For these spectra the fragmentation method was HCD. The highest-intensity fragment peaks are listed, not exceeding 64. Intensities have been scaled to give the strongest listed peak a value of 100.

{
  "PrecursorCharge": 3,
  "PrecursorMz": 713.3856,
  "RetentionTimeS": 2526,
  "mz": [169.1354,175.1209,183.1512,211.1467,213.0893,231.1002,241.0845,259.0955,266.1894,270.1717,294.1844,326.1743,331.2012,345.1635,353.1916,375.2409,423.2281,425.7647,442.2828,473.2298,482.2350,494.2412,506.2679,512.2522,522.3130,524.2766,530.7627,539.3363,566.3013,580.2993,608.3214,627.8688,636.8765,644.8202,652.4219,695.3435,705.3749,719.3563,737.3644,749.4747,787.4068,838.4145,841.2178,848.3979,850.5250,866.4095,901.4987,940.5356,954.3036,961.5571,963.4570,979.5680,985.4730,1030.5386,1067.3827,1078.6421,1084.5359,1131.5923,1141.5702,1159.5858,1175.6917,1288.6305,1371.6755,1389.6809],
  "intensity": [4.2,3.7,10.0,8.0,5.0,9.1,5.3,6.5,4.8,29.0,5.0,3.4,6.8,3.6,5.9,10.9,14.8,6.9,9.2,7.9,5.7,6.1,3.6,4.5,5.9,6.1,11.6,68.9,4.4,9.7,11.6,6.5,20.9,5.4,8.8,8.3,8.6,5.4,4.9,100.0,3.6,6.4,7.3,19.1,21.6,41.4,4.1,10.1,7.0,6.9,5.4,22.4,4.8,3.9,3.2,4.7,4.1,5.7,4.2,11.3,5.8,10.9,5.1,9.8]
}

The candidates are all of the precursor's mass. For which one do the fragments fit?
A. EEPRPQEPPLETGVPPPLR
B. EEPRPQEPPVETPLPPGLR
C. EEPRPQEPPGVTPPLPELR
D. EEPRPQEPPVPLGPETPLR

The answer is B.

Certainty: near certain, 99%
Peak identities: y1 175.1209; internal PL-CO 183.1512; internal PL 211.1467; a2 231.1002; b2-H2O 241.0845; b2 259.0955; y5++ 270.1717; internal PPV 294.1844; internal PVE 326.1743; y7++ 375.2409; internal EPPV 423.2281; y8++ 425.7647; y4 442.2828; b8-H2O++ 473.2298; b8++ 482.2350; b4-H2O 494.2412; b4 512.2522; y5-NH3 522.3130; internal PPVET 524.2766; b9++ 530.7627; y5 539.3363; b10++ 580.2993; internal PRPQE 608.3214; y12-H2O++ 627.8688; y12++ 636.8765; b11++ 644.8202; y6 652.4219; b12++ 695.3435; internal PRPQEP 705.3749; b6-H2O 719.3563; b6 737.3644; y7 749.4747; a7 838.4145; b7-H2O 848.3979; y8 850.5250; b7 866.4095; y17++ 940.5356; y9-H2O 961.5571; b8 963.4570; y9 979.5680; y10 1078.6421; a10 1131.5923; b10-H2O 1141.5702; b10 1159.5858; y11 1175.6917; b11 1288.6305; b12-H2O 1371.6755; b12 1389.6809